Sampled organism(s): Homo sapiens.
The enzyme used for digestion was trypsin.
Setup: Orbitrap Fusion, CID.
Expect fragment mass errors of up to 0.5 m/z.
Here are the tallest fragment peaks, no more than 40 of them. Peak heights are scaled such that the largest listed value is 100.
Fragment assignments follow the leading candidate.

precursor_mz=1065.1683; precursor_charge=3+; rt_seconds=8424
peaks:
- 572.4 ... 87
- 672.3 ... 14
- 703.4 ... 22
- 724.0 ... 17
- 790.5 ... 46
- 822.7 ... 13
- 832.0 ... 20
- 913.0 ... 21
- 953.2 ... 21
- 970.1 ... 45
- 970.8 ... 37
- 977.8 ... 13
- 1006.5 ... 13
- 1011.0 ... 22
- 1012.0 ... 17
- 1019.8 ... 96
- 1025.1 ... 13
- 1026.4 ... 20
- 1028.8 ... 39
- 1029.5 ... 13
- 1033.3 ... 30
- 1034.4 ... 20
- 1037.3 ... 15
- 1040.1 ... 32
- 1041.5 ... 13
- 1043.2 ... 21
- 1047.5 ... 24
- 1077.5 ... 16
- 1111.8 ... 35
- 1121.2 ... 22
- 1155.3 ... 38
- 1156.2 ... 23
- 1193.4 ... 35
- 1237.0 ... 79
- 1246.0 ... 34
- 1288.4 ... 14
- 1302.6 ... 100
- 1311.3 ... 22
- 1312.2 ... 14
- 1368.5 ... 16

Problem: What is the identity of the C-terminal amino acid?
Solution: Residue: lysine (K).

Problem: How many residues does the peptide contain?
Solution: Number of residues: 23.

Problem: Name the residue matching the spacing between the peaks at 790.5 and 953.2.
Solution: It works out to 162.7, which fits tyrosine (Y) (residue mass 163.1).

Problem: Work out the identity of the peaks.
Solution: 572.4 [y3 +PVK(tmt)], 703.4 [y4 +M], 790.5 [y5 +S], 953.2 [y6 +Y], 1040.1 [y7 +S], 1155.3 [y8 +D], 1368.5 [y10 +NV], 1047.5 [y16++], 672.3 [b4], 724.0 [b10++], 832.0 [b12++ +SE], 970.1 [b14++ +YN], 1019.8 [b15++ +V], 1077.5 [b16++ +D], 1121.2 [b17++ +S], 1246.0 [b19++ +YS], 1311.3 [b20++ +M], 1011.0 [b15-H2O++], 1237.0 [b19-H2O++], 1302.6 [b20-H2O++], 1193.4 [y18++ or b18-H2O++], 1156.2 [y8 isotope]

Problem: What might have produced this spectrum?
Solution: (tmt)-TLLDHEYDDDSEYNVDSYSMPVK(tmt)
Est. probability: 99%

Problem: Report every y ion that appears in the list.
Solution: y3, y4, y5, y6, y7, y8, y10 and y16.

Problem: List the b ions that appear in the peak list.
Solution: b4, b10, b12, b14, b15, b16, b17, b19 and b20.